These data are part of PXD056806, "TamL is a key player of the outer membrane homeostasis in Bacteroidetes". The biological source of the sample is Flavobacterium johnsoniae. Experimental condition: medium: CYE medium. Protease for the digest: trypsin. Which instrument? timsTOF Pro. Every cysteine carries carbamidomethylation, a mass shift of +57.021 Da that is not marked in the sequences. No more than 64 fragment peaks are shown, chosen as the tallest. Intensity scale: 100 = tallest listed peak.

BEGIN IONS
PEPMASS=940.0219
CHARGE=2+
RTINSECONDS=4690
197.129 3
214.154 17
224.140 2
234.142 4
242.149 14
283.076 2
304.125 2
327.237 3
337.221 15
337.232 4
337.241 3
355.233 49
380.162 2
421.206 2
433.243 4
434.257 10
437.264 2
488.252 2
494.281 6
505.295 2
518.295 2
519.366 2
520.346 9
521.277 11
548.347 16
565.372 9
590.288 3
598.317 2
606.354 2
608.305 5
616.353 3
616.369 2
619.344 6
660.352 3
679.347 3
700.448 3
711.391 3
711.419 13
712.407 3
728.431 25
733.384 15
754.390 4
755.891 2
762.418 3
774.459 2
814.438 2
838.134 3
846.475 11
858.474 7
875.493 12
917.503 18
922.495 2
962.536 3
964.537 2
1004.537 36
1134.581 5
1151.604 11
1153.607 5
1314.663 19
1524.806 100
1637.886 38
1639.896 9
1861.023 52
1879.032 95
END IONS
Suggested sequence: QILPLYFSALNNASISK - 0.99
Calculated mass: 1878.0251 Da
Precursor mass error: +2.2 ppm
Intensity explained: 77%
Backbone bonds with an ion: 12 of 16
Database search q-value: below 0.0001
Residues the ladder does not order: Q1-I2, P4-L5, S14-I15, S16-K17
Assigned peaks: a2 (214.15); b2-18 (224.14); y2 (234.14); b2 (242.15); a3 (327.24); b3-18 (337.22); b3 (355.23); y4 (434.26); y5 (505.30); internal PLYF (521.28); b5-17 (548.35); b5 (565.37); internal PLYFS (608.31); y6 (619.34); internal PLYFSA (679.35); b6 (728.43); y7 (733.38); y14-17^2+ (754.39); y8 (846.48); b7-17 (858.47); b7 (875.49); y9 (917.50); b8 (962.54); y10 (1004.54); y11-17 (1134.58); y11 (1151.60); y12 (1314.66); y14 (1524.81); y15 (1637.89); p (1879.03)